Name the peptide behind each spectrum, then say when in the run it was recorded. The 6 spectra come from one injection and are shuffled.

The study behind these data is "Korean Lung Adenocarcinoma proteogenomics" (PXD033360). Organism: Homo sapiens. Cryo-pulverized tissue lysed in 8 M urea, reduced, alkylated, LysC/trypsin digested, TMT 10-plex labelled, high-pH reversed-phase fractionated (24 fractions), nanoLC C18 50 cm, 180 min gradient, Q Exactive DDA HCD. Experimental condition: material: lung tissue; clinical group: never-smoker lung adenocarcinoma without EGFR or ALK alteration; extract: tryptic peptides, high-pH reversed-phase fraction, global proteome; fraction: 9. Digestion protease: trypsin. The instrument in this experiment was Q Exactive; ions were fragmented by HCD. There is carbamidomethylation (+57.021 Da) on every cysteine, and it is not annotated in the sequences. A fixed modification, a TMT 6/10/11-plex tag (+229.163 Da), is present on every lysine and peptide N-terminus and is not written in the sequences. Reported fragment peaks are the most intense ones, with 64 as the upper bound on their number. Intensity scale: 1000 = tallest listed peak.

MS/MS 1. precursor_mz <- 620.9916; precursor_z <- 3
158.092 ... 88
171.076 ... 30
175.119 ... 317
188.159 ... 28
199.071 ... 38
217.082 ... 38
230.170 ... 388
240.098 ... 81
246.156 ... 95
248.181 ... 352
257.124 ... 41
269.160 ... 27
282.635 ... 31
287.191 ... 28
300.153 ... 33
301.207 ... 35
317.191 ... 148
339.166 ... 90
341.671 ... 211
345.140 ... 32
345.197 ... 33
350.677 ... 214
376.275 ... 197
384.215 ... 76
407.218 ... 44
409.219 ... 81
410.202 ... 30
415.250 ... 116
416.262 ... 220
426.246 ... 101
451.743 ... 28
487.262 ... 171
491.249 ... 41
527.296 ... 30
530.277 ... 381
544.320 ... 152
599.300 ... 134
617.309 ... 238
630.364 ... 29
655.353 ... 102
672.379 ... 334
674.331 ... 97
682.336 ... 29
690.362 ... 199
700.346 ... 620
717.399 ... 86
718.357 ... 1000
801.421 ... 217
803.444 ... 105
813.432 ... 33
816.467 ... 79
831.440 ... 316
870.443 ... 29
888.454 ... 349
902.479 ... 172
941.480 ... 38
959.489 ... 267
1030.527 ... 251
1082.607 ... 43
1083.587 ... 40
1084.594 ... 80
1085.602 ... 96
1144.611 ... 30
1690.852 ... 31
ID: GQDSTIAASEQQVAAR, firm
Interpreted peaks: {"158.092": "y1-NH3+", "175.119": "y1+", "199.071": "internal-SE-H2O", "217.082": "internal-SE", "230.170": "intact tag", "246.156": "y2+", "257.124": "internal-QQ", "287.191": "b1+", "317.191": "y3+", "345.140": "internal-SEQ", "415.250": "b2+", "416.262": "y4+", "527.296": "y5-NH3+", "530.277": "b3+", "544.320": "y5+", "599.300": "b4-H2O+", "617.309": "b4+", "655.353": "y6-NH3+", "672.379": "y6+", "690.362": "a5+", "700.346": "b5-H2O+", "718.357": "b5+", "801.421": "y7+", "803.444": "a6+", "813.432": "b6-H2O+", "831.440": "b6+", "870.443": "y8-H2O+", "888.454": "y8+", "902.479": "b7+", "941.480": "y9-H2O+", "959.489": "y9+", "1030.527": "y10+"}
Probable second peptide in the scan: ASLESVPPGR (2+, m/z 621.36): y4+ 426.246, b4+ 630.364, b5+ 717.399, b6+ 816.467
RT (min): 106.2

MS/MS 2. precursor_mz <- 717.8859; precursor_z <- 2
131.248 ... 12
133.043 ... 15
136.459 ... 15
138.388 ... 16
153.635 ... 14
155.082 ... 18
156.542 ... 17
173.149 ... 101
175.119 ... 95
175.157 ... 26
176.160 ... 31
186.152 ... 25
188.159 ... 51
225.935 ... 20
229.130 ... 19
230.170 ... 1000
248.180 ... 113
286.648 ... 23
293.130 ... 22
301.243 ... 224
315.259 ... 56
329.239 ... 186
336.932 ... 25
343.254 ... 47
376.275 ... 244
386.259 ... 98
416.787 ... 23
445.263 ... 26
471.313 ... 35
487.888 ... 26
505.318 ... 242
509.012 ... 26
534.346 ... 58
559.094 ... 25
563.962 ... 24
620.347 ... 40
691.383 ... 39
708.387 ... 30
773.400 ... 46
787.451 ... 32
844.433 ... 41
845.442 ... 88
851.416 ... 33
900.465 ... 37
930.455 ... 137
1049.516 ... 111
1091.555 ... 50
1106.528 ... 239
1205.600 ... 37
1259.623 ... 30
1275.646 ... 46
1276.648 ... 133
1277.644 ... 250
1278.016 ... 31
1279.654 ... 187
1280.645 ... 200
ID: VGPTCADEK, firm
Interpreted peaks: {"133.043": "imm C(cam)", "230.170": "intact tag", "301.243": "a1+", "329.239": "b1+", "376.275": "y1+", "386.259": "b2+", "505.318": "y2+", "620.347": "y3+", "691.383": "y4+", "851.416": "y5+", "930.455": "b7+", "1049.516": "y7+", "1106.528": "y8+"}
RT (min): 100.2

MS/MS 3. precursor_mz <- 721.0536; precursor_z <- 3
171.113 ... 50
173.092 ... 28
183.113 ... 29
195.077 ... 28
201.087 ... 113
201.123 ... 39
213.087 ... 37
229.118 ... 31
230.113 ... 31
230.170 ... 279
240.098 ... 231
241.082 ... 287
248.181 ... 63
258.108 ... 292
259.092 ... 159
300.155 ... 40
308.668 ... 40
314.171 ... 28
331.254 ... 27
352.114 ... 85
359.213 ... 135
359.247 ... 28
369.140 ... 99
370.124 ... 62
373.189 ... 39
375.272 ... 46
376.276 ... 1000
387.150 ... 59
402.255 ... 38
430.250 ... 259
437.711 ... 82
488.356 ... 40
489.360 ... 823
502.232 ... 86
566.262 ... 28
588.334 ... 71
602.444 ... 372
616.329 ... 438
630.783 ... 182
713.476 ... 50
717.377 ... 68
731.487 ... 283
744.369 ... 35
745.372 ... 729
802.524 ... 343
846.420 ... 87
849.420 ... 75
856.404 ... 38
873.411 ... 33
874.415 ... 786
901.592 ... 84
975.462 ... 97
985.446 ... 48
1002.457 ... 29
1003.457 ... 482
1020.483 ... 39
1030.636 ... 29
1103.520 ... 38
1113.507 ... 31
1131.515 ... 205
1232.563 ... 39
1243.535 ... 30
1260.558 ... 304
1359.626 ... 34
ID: EAWEEEQEVAELLK, firm
Interpreted peaks: {"171.113": "internal-VA", "173.092": "internal-AE-CO", "201.087": "internal-AE", "201.123": "internal-EV-CO", "229.118": "internal-EV", "230.113": "internal-EQ-CO", "230.170": "intact tag", "240.098": "internal-EQ-H2O", "241.082": "internal-EE-H2O", "258.108": "internal-EQ", "259.092": "internal-EE", "300.155": "internal-EVA", "314.171": "internal-AEL", "359.213": "b1+", "359.247": "y1-NH3+", "369.140": "internal-EEQ-H2O", "376.276": "y1+", "387.150": "internal-EEQ", "402.255": "a2+", "430.250": "b2+", "489.360": "y2+", "588.334": "a3+", "602.444": "y3+", "616.329": "b3+", "713.476": "y4-H2O+", "717.377": "a4+", "731.487": "y4+", "745.372": "b4+", "802.524": "y5+", "846.420": "a5+", "856.404": "b5-H2O+", "874.415": "b5+", "901.592": "y6+", "975.462": "a6+", "985.446": "b6-H2O+", "1003.457": "b6+", "1030.636": "y7+", "1103.520": "a7+", "1113.507": "b7-H2O+", "1131.515": "b7+", "1232.563": "a8+", "1243.535": "b8-NH3+", "1260.558": "b8+", "1359.626": "b9+"}
RT (min): 171.2

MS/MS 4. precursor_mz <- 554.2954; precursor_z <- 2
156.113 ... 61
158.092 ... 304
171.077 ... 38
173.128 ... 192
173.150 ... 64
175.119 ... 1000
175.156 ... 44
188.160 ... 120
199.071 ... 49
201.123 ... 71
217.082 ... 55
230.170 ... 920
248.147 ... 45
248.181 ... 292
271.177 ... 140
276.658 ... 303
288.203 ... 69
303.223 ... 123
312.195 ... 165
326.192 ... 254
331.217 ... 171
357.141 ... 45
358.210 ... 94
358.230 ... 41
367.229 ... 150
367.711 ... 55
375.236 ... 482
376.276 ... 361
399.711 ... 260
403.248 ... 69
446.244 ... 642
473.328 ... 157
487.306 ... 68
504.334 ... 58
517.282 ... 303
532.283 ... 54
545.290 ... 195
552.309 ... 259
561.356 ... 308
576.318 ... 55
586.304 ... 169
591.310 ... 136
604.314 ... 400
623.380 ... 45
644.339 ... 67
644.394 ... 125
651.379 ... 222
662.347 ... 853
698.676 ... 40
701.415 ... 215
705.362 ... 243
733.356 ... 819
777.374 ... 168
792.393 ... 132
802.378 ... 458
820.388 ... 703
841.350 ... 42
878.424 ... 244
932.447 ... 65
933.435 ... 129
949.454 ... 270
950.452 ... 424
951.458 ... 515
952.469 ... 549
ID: TDASESIR, firm
Interpreted peaks: {"158.092": "y1-NH3+", "173.128": "internal-SI-CO", "175.119": "y1+", "199.071": "internal-SE-H2O", "201.123": "internal-SI", "217.082": "internal-SE", "230.170": "intact tag", "271.177": "y2-NH3+", "288.203": "y2+", "303.223": "a1+", "331.217": "b1+", "358.210": "y3-NH3+", "375.236": "y3+", "446.244": "b2+", "517.282": "b3+", "545.290": "precursor-H2O++", "576.318": "a4+", "586.304": "b4-H2O+", "591.310": "y5+", "604.314": "b4+", "644.339": "y6-H2O+", "662.347": "y6+", "705.362": "a5+", "733.356": "b5+", "777.374": "y7+", "792.393": "a6+", "802.378": "b6-H2O+", "820.388": "b6+"}
RT (min): 84.1

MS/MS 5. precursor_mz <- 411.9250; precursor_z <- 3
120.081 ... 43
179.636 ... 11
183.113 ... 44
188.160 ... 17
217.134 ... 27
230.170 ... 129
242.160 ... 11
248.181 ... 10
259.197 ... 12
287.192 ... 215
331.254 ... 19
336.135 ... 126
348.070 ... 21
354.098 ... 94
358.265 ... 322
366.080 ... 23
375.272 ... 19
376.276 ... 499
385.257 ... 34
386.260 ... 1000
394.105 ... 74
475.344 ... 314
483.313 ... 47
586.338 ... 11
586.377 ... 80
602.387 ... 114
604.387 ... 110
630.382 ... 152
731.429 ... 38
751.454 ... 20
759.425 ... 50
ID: GVPFEVK, firm
Interpreted peaks: {"120.081": "imm F", "230.170": "intact tag", "259.197": "a1+", "287.192": "b1+", "358.265": "a2+", "376.276": "y1+", "386.260": "b2+", "475.344": "y2+", "483.313": "b3+", "586.377": "y3-H2O+", "602.387": "a4+", "604.387": "y3+", "630.382": "b4+", "731.429": "a5+", "751.454": "y4+", "759.425": "b5+"}
RT (min): 141.2

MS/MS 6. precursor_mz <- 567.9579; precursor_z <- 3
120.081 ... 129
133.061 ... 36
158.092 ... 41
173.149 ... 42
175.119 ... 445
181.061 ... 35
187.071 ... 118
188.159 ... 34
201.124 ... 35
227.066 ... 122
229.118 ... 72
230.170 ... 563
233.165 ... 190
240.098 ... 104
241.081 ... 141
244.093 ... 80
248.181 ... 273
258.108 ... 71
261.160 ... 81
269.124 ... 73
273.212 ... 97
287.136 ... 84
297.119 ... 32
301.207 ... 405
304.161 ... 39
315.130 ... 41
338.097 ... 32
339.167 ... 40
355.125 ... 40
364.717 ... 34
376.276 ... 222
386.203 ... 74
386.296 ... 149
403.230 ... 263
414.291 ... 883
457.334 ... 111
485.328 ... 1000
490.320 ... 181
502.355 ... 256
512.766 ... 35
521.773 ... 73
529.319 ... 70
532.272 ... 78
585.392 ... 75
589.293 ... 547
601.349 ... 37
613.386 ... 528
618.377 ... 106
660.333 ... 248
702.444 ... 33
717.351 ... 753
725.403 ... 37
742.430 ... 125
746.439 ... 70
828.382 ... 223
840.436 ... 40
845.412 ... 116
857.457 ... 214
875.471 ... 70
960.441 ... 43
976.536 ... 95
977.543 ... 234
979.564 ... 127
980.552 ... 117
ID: ALAQEDQGAGEVER, firm
Interpreted peaks: {"158.092": "y1-NH3+", "175.119": "y1+", "187.071": "internal-GE", "201.124": "internal-EV-CO", "229.118": "internal-EV", "230.170": "intact tag", "240.098": "internal-QE-H2O", "244.093": "internal-DQ", "258.108": "internal-QE", "273.212": "a1+", "287.136": "y2-NH3+", "301.207": "b1+", "304.161": "y2+", "315.130": "internal-GAGE", "386.203": "y3-NH3+", "386.296": "a2+", "403.230": "y3+", "414.291": "b2+", "457.334": "a3+", "485.328": "b3+", "532.272": "y4+", "585.392": "a4+", "589.293": "y5+", "613.386": "b4+", "660.333": "y6+", "717.351": "y7+", "725.403": "b5-NH3+", "742.430": "b5+", "828.382": "y8-NH3+", "840.436": "b6-NH3+", "845.412": "y8+", "857.457": "b6+", "960.441": "y9+"}
RT (min): 101.0